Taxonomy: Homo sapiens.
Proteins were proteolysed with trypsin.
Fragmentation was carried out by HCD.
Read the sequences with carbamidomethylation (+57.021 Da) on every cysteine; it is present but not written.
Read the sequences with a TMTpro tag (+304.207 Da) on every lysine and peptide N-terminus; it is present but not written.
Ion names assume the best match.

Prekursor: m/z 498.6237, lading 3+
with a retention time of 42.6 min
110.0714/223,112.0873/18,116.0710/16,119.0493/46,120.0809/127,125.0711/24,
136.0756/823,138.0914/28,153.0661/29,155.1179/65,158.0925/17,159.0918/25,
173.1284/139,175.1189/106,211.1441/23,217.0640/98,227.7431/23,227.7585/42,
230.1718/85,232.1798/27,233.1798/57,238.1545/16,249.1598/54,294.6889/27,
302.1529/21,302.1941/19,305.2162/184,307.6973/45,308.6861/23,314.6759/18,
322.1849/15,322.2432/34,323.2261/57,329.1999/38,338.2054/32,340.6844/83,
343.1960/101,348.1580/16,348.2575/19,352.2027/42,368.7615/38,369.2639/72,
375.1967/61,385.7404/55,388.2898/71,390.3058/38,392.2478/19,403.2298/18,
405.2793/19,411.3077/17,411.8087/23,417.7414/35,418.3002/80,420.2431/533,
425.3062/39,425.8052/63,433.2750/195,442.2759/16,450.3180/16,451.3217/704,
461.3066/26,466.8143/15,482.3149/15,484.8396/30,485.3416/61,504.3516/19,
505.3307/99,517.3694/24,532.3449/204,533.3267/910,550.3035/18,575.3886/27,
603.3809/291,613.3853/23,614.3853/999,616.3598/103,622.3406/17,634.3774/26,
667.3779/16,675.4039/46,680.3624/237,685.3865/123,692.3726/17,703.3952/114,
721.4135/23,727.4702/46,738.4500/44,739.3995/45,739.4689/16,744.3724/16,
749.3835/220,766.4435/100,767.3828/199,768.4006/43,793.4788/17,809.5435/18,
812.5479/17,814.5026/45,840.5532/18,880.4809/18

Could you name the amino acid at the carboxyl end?
K, lysine.

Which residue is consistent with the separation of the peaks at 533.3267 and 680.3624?
The distance between the peaks is 147.0357, which fits the residue mass of methionine (M) with oxidation, 147.0354.

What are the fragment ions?
| m/z | ion |
|---|---|
| 136.0756 | imm(Y) |
| 305.2162 | cleaved tag |
| 307.6973 | y(2)^2 |
| 348.1580 | internal IM(ox)S |
| 392.2478 | a(1) |
| 420.2431 | b(1) |
| 451.3217 | y(1) |
| 505.3307 | a(2) |
| 533.3267 | b(2) |
| 614.3853 | y(2) |
| 680.3624 | b(3) |
| 703.3952 | b(4)-CH4SO |
| 727.4702 | y(3) |
| 749.3835 | b(4)-H2O |
| 814.5026 | y(4) |
| 880.4809 | b(5) |

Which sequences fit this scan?
DIM(ox)SIYK
Match probability: 0.99